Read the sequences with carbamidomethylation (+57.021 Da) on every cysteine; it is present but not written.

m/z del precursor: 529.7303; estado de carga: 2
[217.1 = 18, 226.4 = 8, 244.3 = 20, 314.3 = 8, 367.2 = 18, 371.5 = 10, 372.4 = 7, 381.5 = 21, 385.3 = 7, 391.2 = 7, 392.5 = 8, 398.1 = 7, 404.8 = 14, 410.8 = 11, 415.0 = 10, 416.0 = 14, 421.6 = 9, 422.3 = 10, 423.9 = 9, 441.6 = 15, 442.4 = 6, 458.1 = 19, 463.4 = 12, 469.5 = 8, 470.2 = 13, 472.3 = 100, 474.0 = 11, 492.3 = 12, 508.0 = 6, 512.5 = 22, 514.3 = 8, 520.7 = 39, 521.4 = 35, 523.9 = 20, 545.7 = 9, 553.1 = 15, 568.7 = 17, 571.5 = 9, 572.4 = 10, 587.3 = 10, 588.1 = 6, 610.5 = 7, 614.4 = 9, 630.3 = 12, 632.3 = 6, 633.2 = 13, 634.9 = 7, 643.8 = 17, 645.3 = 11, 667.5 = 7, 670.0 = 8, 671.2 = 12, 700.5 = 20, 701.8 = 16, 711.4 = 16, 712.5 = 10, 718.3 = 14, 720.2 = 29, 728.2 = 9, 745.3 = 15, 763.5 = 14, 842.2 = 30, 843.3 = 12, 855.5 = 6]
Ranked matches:
  SENGVT(+79.97)FPK - secure
Precursor error: -2.0 ppm
Matched intensity: 21%
Bonds covered: 6 of 8
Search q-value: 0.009
Observed mass: 1057.446 Da
Interpreted peaks: 217.1 is b2+, 244.3 is y2+, 314.3 is b3-NH3+, 391.2 is y3+, 470.2 is b5-NH3+, 520.7 is precursor-H2O++, 572.4 is y4+, 630.3 is y6-H3PO4+, 671.2 is y5+, 728.2 is y6+, 842.2 is y7+, 843.3 is y7+ 13C

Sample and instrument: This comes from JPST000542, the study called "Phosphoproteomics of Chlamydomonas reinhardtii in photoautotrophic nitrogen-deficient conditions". The study asks which phosphorylation events depend on the kinase TAR1 in Chlamydomonas reinhardtii under photoautotrophic nitrogen-deficient conditions with air containing 5% CO2. Wild type, the tar1-1 mutant and a third line (C1, probably a complemented line) were sampled at 0, 0.5 and 6 h, with four replicates each, for phosphoproteomics. Protein digestion was performed with trypsin. The spectra were recorded on LTQ Orbitrap. MS2 resolution: low (0.5 m/z tolerance).